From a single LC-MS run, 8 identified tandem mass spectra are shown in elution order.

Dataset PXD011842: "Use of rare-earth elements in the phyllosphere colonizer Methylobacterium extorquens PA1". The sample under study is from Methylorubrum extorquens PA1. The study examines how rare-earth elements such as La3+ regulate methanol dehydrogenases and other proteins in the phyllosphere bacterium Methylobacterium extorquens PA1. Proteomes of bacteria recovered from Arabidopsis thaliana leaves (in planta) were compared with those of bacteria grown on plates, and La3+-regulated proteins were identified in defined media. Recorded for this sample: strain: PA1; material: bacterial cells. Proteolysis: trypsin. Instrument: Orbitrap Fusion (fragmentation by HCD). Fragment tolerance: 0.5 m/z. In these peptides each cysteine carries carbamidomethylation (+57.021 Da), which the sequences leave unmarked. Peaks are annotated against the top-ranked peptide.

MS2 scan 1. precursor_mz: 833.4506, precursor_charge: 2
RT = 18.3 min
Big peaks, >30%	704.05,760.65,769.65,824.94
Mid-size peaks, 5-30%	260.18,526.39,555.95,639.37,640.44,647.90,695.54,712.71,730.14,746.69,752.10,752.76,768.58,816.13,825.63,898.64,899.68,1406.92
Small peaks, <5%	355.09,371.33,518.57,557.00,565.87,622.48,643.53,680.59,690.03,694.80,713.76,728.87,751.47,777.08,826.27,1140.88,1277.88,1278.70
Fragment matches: 260.18 = y2 | 526.39 = y4 | 768.58 = y6 | 555.95 = y9^2 | 647.90 = y11^2 | 777.08 = y13^2 | 898.64 = b8 | 1140.88 = b10 | 704.05 = b12^2 | 760.65 = b13^2 | 371.33 = y3-18 | 622.48 = y5-18 | 695.54 = b6-17 | 712.71 = y12^2 or b6 | 824.94 = parent-18^2 | 899.68 = b8 13C
Best candidate: IEEALRADKNHEIK
Confidence in the match: 0.99
Next best: none close
Calculated monoisotopic mass: 1664.8846 Da; Explained intensity: 68%

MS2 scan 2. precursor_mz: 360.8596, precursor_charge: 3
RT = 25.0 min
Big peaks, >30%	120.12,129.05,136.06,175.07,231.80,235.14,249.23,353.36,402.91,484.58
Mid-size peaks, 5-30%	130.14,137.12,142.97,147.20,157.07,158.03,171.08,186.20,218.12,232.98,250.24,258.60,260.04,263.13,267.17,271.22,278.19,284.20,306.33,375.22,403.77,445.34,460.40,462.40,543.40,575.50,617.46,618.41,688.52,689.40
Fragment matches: 175.07 = y1 | 462.40 = y3 | 231.80 = y3^2 | 353.36 = y6^2 | 402.91 = y7^2 | 484.58 = y8^2 | 157.07 = y1-18 | 249.23 = a2 | 136.06 = imm(Y)
Best candidate: IYVAGDMRR
Confidence in the match: 0.99
Next best: none close
Calculated monoisotopic mass: 1079.5546 Da; Explained intensity: 48%

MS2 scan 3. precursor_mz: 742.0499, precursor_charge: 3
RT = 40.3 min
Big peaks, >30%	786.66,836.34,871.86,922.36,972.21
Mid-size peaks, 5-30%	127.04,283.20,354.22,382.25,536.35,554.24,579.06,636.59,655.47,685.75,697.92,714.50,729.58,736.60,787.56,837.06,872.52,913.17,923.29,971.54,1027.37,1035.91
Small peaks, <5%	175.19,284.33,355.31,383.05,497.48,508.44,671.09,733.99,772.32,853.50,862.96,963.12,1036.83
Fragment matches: 175.19 = y1 | 579.06 = y11^2 | 636.59 = y12^2 | 685.75 = y13^2 | 729.58 = y14^2 | 786.66 = y15^2 | 836.34 = y16^2 | 871.86 = y17^2 | 922.36 = y18^2 | 971.54 = y19^2 | 1035.91 = y20^2 | 283.20 = b3 | 382.25 = b4 | 554.24 = b6 | 508.44 = y4-17 | 913.17 = y18-18^2 | 536.35 = b6-18 | 127.04 = a2 | 354.22 = a4
Best candidate: GPQVTAVNSVDTSTAEAAPPRR
Confidence in the match: 0.99
Next best: none close
Calculated monoisotopic mass: 2223.1244 Da; Explained intensity: 69%

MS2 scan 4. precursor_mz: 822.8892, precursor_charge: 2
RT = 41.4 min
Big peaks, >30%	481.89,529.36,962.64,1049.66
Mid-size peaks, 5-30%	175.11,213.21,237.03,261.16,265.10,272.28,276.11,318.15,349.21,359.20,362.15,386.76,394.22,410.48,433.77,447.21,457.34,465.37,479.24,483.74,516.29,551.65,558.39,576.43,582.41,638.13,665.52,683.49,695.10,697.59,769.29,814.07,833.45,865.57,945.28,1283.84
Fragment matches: 175.11 = y1 | 529.36 = y4 | 697.59 = y6 | 865.57 = y8 | 962.64 = y9 | 481.89 = y9^2 | 1049.66 = y10 | 1283.84 = y12 | 261.16 = b2 | 362.15 = b3 | 683.49 = b6 | 582.41 = y5-18 | 814.07 = parent-18^2
Best candidate: METYASPPAPAPQER
Confidence in the match: 0.99
Next best: none close
Calculated monoisotopic mass: 1643.7614 Da; Explained intensity: 60%; Taxon: Methylorubrum extorquens

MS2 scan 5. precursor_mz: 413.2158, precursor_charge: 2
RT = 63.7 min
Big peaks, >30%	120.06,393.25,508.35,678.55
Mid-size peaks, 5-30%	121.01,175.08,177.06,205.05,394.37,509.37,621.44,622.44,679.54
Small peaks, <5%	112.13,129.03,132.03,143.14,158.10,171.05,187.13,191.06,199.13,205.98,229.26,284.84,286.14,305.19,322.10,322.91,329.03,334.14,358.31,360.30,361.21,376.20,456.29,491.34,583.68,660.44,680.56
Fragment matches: 175.08 = y1 | 322.10 = y2 | 393.25 = y3 | 508.35 = y4 | 621.44 = y5 | 678.55 = y6 | 205.05 = b2 | 158.10 = y1-17 | 305.19 = y2-17 | 177.06 = a2 | 394.37 = y3 13C | 509.37 = y4 13C | 622.44 = y5 13C | 679.54 = y6 13C
Best candidate: FGLDAFR
Confidence in the match: 0.99
Next best: none close
Calculated monoisotopic mass: 824.4181 Da; Explained intensity: 55%; Taxon: Methylorubrum extorquens

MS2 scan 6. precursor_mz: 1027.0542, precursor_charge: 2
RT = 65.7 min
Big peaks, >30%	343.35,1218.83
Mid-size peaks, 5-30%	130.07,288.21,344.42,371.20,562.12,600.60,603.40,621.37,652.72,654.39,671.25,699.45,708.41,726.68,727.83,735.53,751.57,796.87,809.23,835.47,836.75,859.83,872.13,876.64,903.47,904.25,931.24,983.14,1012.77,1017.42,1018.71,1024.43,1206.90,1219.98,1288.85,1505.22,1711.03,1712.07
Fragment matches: 343.35 = y3 | 1218.83 = y11 | 859.83 = y16^2 | 621.37 = b6 | 835.47 = b8 | 1711.03 = b16 | 130.07 = y1-17 | 751.57 = y7-17 | 603.40 = b6-18 | 1219.98 = y11 13C
Best candidate: ATYDVALTPTHDQALIPVK
Confidence in the match: 0.90
Next best: none close
Calculated monoisotopic mass: 2052.0892 Da; Explained intensity: 39%; Taxon: Methylorubrum extorquens

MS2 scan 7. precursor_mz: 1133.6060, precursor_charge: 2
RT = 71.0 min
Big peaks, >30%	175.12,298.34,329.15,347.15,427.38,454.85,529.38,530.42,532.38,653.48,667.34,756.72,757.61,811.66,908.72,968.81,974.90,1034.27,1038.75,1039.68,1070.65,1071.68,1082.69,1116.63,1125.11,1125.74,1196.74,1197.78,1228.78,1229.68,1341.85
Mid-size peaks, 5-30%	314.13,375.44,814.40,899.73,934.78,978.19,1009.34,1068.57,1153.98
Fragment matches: 175.12 = y1 | 1070.65 = y10 | 1228.78 = y12 | 1341.85 = y13 | 1034.27 = y19^2 | 811.66 = b7 | 1038.75 = b9 | 1125.74 = b10 | 1196.74 = b11 | 1197.78 = b11 13C | 1229.68 = y12 13C
Best candidate: KAHFTLLNISAPPAAVAEMER
Confidence in the match: 0.90
Next best: none close
Calculated monoisotopic mass: 2265.1940 Da; Explained intensity: 33%; Taxon: Methylorubrum extorquens

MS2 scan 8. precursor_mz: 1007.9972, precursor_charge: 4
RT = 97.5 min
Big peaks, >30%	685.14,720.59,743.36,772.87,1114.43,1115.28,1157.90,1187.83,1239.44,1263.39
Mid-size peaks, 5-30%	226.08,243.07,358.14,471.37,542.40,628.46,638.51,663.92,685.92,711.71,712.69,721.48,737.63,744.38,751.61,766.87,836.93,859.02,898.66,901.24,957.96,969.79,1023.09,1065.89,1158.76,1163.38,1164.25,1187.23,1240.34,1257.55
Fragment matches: 751.61 = y14^2 | 957.96 = y18^2 | 1065.89 = y20^2 | 1114.43 = y21^2 | 743.36 = y21^3 | 1157.90 = y22^2 | 1163.38 = y32^3 | 1187.23 = y33^3 | 1263.39 = y35^3 | 243.07 = b2 | 358.14 = b3 | 471.37 = b4 | 542.40 = b5 | 685.14 = b12^2 | 720.59 = b13^2 | 226.08 = b2-17 | 1239.44 = y23^2 or b11
Best candidate: NQDIAPLRAEMEAIYSPSELEGLSDEALAEAGNNVRR
Confidence in the match: 0.90
Next best: none close
Calculated monoisotopic mass: 4027.9545 Da; Explained intensity: 62%; Taxon: Methylorubrum extorquens